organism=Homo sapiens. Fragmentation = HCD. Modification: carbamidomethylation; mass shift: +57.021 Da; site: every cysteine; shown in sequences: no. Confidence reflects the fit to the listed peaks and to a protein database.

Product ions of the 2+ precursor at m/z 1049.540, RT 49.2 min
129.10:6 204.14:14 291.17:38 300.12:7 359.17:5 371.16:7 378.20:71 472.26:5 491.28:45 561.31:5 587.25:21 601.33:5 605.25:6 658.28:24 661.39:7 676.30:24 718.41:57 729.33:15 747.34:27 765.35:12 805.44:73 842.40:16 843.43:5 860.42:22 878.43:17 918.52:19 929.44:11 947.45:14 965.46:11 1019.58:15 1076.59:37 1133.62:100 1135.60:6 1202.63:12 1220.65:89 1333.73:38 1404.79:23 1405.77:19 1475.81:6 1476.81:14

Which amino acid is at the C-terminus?
That is lysine (K).

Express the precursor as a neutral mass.
Using (m/z − 1.00728) × 2, the mass is 2097.065 Da.

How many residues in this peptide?
Its length is 23 residues.

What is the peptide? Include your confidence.
1. SETASFAALSGGTLSGGILSSGK, probability 99%

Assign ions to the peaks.
ion	m/z
y1-H2O+	129.10
y2+	204.14
y3+	291.17
b3-H2O+	300.12
b4-H2O+	371.16
y4+	378.20
y5+	491.28
b6-H2O+	605.25
y7+	661.39
b7-H2O+	676.30
y8+	718.41
b8-H2O+	747.34
b8+	765.35
y9+	805.44
b9-H2O+	860.42
b9+	878.43
y10+	918.52
b10-H2O+	947.45
b10+	965.46
y11+	1019.58
y12+	1076.59
y13+	1133.62
y14-H2O+	1202.63
y14+	1220.65
y15+	1333.73
y17+	1475.81